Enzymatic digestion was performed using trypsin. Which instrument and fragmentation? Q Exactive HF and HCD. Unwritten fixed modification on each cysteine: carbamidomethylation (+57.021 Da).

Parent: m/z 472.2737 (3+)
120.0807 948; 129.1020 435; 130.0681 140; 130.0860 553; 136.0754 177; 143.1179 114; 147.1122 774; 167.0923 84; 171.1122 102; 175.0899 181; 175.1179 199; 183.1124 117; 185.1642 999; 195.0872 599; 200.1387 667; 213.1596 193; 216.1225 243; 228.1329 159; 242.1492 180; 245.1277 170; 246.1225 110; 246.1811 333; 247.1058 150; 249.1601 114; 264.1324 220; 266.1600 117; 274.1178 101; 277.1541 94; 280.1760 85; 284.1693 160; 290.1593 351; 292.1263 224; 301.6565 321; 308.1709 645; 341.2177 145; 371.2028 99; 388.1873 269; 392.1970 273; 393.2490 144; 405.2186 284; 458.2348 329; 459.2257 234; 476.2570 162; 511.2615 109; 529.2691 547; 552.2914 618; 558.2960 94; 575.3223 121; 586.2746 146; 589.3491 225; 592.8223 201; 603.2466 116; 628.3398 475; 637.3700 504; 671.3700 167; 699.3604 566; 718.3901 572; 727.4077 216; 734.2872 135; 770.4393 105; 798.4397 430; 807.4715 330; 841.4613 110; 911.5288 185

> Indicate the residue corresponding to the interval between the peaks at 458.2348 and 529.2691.
A residue mass of 71.0371, that of alanine (A), matches the observed gap of 71.0343.

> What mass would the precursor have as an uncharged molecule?
1413.799 Da = 3 × (m/z − 1.00728).

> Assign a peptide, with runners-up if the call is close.
VIQYLAVVASSHK (99%)

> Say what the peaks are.
y1-H2O = 129.1020 | y1-NH3 = 130.0860 | imm. Y = 136.0754 | y1 = 147.1122 | a2 = 185.1642 | b2 = 213.1596 | y2-H2O = 266.1600 | y2 = 284.1693 | b3 = 341.2177 | y3 = 371.2028 | y4 = 458.2348 | y5-H2O = 511.2615 | y5 = 529.2691 | y11-H2O 2+ = 592.8223 | y6 = 628.3398 | b6-NH3 = 671.3700 | y7 = 727.4077 | b7-NH3 = 770.4393 | y8 = 798.4397 | y9 = 911.5288